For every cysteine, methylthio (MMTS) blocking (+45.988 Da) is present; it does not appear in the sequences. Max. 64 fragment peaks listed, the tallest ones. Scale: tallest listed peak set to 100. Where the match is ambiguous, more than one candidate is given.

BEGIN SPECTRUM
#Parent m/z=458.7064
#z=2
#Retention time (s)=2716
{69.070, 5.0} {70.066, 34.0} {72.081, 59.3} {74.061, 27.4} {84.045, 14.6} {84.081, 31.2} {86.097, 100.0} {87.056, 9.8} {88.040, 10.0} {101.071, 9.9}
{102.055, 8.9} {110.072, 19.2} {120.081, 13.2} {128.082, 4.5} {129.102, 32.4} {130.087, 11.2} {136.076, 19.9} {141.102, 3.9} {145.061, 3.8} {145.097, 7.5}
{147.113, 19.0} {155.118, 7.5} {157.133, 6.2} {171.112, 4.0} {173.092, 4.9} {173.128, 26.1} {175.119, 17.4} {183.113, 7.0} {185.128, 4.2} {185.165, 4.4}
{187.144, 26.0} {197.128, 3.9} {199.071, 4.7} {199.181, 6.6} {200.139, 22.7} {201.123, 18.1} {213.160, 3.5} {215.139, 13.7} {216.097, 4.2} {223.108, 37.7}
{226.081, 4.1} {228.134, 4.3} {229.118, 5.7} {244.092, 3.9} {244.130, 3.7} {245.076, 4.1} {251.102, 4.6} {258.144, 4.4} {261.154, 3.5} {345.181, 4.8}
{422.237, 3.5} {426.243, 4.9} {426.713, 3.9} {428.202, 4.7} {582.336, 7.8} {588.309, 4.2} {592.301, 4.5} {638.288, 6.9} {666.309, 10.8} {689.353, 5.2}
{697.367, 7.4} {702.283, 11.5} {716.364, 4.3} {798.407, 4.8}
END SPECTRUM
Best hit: SYEDFQK
Conf.: 85%
Runners-up: none close
Modified residues: none; Theoretical neutral mass: 915.3974 Da; Intensity explained: 29%; Cleavages seen: 3 of 6; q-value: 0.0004; Species: Saccharomyces cerevisiae; Measured neutral mass: 915.398 Da; Stretches of unproven order: S1-Y2, E3-D4, F5-Q6
Peak labels: 84.045 is immonium E-H2O | 84.081 is immonium K-NH3 | 88.040 is immonium D | 101.071 is immonium Q | 102.055 is immonium E | 120.081 is immonium F | 129.102 is y1-H2O+ | 130.087 is y1-NH3+ | 136.076 is immonium Y | 147.113 is y1+ | 223.108 is a2+ | 251.102 is b2+ | 258.144 is y2-NH3+ | 422.237 is y3+ | 666.309 is y5+

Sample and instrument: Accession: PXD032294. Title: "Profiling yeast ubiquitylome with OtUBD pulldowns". The sample originates from Saccharomyces cerevisiae. Conditions of this sample: material: whole cell lysate, affinity pulldown eluate; medium: YPD; time: mid-exponential phase. The enzyme used for digestion was trypsin. The mass spectrometer was Q Exactive.